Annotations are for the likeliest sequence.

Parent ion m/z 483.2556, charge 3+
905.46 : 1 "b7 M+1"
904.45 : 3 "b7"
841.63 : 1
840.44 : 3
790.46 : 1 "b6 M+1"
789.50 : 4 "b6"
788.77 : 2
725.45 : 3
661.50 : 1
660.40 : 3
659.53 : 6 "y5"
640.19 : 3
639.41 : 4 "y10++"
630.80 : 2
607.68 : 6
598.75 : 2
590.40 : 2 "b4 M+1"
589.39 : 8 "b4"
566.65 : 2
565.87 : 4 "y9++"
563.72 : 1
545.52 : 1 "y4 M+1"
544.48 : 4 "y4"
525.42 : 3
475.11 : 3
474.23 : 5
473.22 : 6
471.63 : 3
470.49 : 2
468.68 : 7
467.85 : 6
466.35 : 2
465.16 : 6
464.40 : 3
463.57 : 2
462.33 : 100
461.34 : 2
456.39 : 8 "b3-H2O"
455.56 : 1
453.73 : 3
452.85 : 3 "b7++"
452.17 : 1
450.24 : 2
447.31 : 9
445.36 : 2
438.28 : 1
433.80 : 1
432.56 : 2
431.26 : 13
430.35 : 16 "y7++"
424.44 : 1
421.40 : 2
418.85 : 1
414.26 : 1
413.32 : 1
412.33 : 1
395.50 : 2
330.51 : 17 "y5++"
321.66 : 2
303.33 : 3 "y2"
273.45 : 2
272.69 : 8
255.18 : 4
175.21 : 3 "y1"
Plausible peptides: {"(+57.02)-LM(+15.99)RDAEDLQKR": "90%"}
PTMs: carbamidomethylation on the N-terminus and oxidation on M2; Mass error: +13.8 ppm; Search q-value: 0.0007; Protein match: Apolipoprotein E (Apoe, P08226); Measured neutral mass: 1446.745 Da; Order taken from the database: R3-D4, A5-E6, L8-Q9

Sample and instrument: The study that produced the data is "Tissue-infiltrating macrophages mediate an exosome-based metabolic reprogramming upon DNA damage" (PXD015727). In terms of species, the sample is from Mus musculus. Experimental condition: run type: fraction series; material: bone marrow-derived macrophage conditioned medium; medium: serum-free medium; time: 24 hours culture; extract: SDS-PAGE gel slices, in-gel trypsin digest. Protein digestion was performed with trypsin. MS instrument: LTQ Orbitrap. Fragment m/z values are accurate only to about 0.5.